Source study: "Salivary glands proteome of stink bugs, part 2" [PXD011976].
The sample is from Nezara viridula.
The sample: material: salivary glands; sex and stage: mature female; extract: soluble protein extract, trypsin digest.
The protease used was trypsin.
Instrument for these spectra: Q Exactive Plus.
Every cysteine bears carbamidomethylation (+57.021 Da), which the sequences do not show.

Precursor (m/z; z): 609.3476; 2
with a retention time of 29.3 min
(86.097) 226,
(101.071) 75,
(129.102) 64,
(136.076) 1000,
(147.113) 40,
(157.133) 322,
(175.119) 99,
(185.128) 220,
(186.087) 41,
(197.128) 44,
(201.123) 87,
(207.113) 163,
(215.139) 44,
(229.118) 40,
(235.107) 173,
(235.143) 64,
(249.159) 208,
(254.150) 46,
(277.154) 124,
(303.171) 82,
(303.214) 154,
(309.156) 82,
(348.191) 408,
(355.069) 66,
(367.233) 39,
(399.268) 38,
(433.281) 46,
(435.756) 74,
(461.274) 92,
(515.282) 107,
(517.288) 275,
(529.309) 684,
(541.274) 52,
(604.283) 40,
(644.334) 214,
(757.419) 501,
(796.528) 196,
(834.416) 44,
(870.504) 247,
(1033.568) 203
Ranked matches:
  ALYIIDPEKR: near certain, 99%
PTMs: none; Calculated monoisotopic mass: 1216.6816 Da; Share of listed intensity explained: 78%; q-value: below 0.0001; Residues whose order the peaks leave open: A1-L2, P7-E8
Matched peaks: immonium Y 136.076, y4 529.309, y6 757.419, b3 348.191, a2 157.133, y8++ 517.288, y7 870.504, immonium L/I 86.097, b2 185.128, y5 644.334, int(LY-CO) 249.159, y8 1033.568, y2 303.214, int(LY) 277.154, y1 175.119, b4 461.274, int(ID-CO) 201.123, y7++ 435.756, a4 433.281, int(ID) 229.118